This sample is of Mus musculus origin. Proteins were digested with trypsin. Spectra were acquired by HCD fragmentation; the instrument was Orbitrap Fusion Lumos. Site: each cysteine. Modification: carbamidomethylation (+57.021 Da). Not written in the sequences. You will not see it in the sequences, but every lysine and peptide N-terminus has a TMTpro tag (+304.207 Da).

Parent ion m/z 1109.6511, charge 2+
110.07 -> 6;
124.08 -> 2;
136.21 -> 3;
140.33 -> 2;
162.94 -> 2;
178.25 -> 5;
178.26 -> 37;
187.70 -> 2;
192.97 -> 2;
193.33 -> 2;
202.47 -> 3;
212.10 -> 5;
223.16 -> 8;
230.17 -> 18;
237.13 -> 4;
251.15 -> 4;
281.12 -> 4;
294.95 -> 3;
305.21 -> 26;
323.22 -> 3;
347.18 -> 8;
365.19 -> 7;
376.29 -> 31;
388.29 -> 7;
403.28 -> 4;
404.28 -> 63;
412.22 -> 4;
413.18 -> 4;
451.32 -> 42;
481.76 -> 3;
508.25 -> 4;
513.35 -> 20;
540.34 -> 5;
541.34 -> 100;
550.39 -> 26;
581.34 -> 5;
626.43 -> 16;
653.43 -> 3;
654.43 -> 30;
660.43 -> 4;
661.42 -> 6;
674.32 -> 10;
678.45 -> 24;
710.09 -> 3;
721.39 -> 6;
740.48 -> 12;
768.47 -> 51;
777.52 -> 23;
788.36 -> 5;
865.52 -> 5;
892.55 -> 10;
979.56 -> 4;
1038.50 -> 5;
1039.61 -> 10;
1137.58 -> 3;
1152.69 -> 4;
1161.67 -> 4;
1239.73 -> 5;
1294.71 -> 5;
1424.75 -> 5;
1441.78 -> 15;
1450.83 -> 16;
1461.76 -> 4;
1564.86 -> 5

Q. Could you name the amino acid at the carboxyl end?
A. K (lysine).

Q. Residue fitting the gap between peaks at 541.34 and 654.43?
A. A difference of 113.09 is observed; it matches leucine or isoleucine (L/I), residue mass 113.08.

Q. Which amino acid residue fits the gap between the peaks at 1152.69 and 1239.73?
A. The gap amounts to 87.04; the matching residue is serine (S) at residue mass 87.03.

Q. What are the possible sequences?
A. VHINPNSLFDVQVK
Assignment confidence: 99%
Competing matches: none

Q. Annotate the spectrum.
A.
ion	m/z
y1	451.32
y2	550.39
y3	678.45
y4	777.52
y5	892.55
y6	1039.61
y7	1152.69
y8	1239.73
y10	1450.83
y11	1564.86
b1	404.28
b2	541.34
b3	654.43
b4	768.47
b5	865.52
b6	979.56
b10	1441.78
b10++	721.39
y3-H2O	660.43
y3-NH3	661.42
b8-H2O	1161.67
b8-H2O++	581.34
b10-NH3	1424.75
a1	376.29
a2	513.35
a3	626.43
a4	740.48
int NP	212.10
int HI-CO	223.16
int HI	251.15
int HIN	365.19
int PNSL	412.22
int NPNS	413.18
int PNSLFD	674.32
immonium H	110.07
whole tag	305.21

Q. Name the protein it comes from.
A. Glycogen phosphorylase, muscle form (Pygm, Q9WUB3), residues 556 to 569 (other genes whose proteins hold it: 1).

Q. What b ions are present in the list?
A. b1, b2, b3, b4, b5, b6 and b10.

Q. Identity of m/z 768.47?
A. That's b4 at m/z 768.47, in other words the first 4 residues (VHIN), charge 1+.

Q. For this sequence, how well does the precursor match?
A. The error is +4.9 ppm relative to the theoretical m/z of 1109.6456.